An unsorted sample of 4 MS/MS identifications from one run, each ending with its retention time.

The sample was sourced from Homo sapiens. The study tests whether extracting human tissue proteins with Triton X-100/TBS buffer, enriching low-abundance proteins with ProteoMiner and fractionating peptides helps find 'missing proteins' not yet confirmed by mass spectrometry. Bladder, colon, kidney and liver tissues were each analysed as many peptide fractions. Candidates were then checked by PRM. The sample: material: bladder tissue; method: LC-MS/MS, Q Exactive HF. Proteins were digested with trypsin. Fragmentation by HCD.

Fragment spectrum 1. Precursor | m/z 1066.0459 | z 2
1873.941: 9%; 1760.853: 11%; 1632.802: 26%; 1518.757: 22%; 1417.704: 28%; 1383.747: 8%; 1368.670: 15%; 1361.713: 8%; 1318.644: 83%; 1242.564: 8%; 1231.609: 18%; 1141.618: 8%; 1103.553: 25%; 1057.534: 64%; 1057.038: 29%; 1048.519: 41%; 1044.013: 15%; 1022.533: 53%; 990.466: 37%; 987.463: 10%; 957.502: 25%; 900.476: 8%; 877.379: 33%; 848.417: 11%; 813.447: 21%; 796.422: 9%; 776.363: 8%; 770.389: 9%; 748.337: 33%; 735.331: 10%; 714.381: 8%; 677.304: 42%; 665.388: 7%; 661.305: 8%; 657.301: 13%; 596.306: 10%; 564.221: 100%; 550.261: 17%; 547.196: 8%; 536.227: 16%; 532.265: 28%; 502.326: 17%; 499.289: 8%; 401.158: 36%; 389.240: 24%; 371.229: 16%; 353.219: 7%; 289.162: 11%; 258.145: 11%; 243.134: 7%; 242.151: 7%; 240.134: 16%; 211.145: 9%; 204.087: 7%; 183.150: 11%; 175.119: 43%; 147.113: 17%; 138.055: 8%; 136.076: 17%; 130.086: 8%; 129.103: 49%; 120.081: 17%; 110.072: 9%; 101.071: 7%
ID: KELQNTVSQLLESEGWNR, almost certain
Peaks accounted for:
m/z 101.071: imm Q
m/z 175.119: y1
m/z 240.134: b2-H2O
m/z 242.151: int(LQ)
m/z 243.134: int(EL)
m/z 258.145: b2
m/z 289.162: y2
m/z 353.219: b3-H2O
m/z 371.229: b3
m/z 499.289: b4
m/z 532.265: y4
m/z 596.306: b5-NH3
m/z 661.305: y5
m/z 714.381: b6
m/z 748.337: y6
m/z 796.422: b7-NH3
m/z 813.447: b7
m/z 877.379: y7
m/z 900.476: b8
m/z 990.466: y8
m/z 1057.038: precursor-H2O++
m/z 1057.534: precursor-NH3++
m/z 1103.553: y9
m/z 1141.618: b10
m/z 1231.609: y10
m/z 1318.644: y11
m/z 1383.747: b12
m/z 1417.704: y12
m/z 1518.757: y13
m/z 1632.802: y14
m/z 1760.853: y15
m/z 1873.941: y16
RT (min): 82.6

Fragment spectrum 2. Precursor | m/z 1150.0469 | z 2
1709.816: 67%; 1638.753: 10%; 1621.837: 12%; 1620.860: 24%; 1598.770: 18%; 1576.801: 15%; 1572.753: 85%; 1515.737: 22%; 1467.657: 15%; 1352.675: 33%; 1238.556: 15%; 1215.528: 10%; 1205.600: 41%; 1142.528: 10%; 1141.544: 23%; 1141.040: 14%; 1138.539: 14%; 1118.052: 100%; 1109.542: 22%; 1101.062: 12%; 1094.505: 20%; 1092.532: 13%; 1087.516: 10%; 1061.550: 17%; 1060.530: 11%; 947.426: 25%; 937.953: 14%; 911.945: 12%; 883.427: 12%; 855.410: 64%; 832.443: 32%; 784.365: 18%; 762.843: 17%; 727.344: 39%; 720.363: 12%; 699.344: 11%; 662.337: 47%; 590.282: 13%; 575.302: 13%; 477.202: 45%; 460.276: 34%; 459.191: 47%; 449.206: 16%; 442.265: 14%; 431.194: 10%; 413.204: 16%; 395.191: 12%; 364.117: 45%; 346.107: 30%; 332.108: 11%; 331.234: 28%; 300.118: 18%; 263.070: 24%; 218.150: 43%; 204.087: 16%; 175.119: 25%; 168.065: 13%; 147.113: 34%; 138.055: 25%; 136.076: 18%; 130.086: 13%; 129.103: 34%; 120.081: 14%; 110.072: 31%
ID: DM[Oxidation]TLIHGYFGSTQGLSDELAK, almost certain
Peaks accounted for:
m/z 110.072: imm H
m/z 120.081: imm F
m/z 129.103: y1-H2O
m/z 130.086: y1-NH3
m/z 136.076: imm Y
m/z 147.113: y1
m/z 218.150: y2
m/z 263.070: b2
m/z 300.118: b3-CH4SO
m/z 331.234: y3
m/z 332.108: int(SDE)
m/z 346.107: b3-H2O
m/z 364.117: b3
m/z 413.204: b4-CH4SO
m/z 442.265: y4-H2O
m/z 449.206: a4
m/z 459.191: b4-H2O
m/z 460.276: y4
m/z 477.202: b4
m/z 575.302: y5
m/z 590.282: b5
m/z 662.337: y6
m/z 699.344: a6
m/z 720.363: b7-CH4SO
m/z 727.344: b6
m/z 762.843: b14++
m/z 784.365: b7
m/z 832.443: y8
m/z 855.410: y16++
m/z 883.427: b8-CH4SO
m/z 911.945: y17++
m/z 947.426: b8
m/z 1060.530: y20-CH4SO++
m/z 1061.550: y10
m/z 1087.516: b10-CH4SO
m/z 1092.532: y20++
m/z 1094.505: b9
m/z 1118.052: precursor-CH4SO++
m/z 1141.040: precursor-H2O++
m/z 1141.544: precursor-NH3++
m/z 1205.600: y12
m/z 1238.556: b11
m/z 1352.675: y13
m/z 1467.657: b13
m/z 1515.737: y14
m/z 1572.753: y15
m/z 1709.816: y16
RT (min): 74.5

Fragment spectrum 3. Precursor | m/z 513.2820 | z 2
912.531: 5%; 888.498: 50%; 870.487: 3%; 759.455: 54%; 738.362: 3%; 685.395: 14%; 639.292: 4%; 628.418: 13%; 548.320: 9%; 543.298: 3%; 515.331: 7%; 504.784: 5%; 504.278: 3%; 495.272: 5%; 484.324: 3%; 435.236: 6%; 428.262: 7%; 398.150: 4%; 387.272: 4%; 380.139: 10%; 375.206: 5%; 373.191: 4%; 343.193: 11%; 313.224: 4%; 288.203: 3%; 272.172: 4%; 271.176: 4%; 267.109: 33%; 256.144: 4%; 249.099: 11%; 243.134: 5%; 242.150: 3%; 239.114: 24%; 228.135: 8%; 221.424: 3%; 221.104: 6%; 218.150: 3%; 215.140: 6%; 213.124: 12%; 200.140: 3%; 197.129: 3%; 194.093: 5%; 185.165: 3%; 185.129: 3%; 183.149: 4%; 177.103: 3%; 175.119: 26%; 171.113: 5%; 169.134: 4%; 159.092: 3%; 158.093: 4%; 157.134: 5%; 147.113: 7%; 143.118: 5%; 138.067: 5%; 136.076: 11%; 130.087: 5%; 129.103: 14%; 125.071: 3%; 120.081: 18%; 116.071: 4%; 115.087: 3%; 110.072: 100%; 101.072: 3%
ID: HEMLQVLR, almost certain
Peaks accounted for:
m/z 101.072: imm Q
m/z 110.072: imm H
m/z 158.093: y1-NH3
m/z 175.119: y1
m/z 200.140: int(QV-CO)
m/z 228.135: int(QV)
m/z 239.114: a2
m/z 242.150: int(LQ)
m/z 249.099: b2-H2O
m/z 267.109: b2
m/z 271.176: y2-NH3
m/z 288.203: y2
m/z 373.191: int(MLQ)
m/z 380.139: b3-H2O
m/z 387.272: y3
m/z 398.150: b3
m/z 504.278: precursor-H2O++
m/z 515.331: y4
m/z 628.418: y5
m/z 639.292: b5
m/z 738.362: b6
m/z 759.455: y6
m/z 870.487: y7-H2O
m/z 888.498: y7
RT (min): 44.7

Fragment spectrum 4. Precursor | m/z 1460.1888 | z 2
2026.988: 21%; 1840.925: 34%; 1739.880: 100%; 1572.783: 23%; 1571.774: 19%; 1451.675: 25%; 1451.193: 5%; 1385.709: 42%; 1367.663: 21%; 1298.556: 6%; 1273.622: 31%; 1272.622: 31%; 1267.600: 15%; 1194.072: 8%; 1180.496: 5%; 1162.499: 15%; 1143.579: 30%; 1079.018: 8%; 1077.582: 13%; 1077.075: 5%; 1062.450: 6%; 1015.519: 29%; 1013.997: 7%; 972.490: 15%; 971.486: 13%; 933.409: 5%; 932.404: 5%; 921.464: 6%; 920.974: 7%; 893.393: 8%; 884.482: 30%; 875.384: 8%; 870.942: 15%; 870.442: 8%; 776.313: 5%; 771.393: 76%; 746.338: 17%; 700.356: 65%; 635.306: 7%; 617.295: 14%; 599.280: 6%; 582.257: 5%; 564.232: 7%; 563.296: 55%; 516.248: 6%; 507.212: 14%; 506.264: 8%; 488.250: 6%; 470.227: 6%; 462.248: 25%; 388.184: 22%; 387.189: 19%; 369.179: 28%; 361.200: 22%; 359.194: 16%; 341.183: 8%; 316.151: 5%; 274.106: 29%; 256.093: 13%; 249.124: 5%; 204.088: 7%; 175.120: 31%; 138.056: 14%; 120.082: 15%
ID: ADSIFTEEGETPAWLEQMIAHTTWR, almost certain
Peaks accounted for:
m/z 120.082: imm F
m/z 175.120: y1
m/z 249.124: int(FT)
m/z 256.093: b3-H2O
m/z 274.106: b3
m/z 316.151: int(DSI)
m/z 359.194: a4
m/z 361.200: y2
m/z 369.179: b4-H2O
m/z 387.189: b4
m/z 462.248: y3
m/z 507.212: int(FTEE)
m/z 516.248: b5-H2O
m/z 563.296: y4
m/z 617.295: b6-H2O
m/z 635.306: b6
m/z 700.356: y5
m/z 746.338: b7-H2O
m/z 771.393: y6
m/z 870.442: y14++
m/z 870.942: y14++ isotope
m/z 875.384: b8-H2O
m/z 884.482: y7
m/z 893.393: b8
m/z 920.974: y15++
m/z 932.404: b9-H2O
m/z 933.409: b9-H2O isotope
m/z 1013.997: y17++
m/z 1015.519: y8
m/z 1143.579: y9
m/z 1162.499: b11-H2O
m/z 1180.496: b11
m/z 1272.622: y10
m/z 1273.622: y10 isotope
m/z 1385.709: y11
m/z 1451.193: precursor-H2O++
m/z 1451.675: precursor-NH3++
m/z 1571.774: y12
m/z 1572.783: y12 isotope
m/z 1739.880: y14
m/z 1840.925: y15
m/z 2026.988: y17
RT (min): 105.0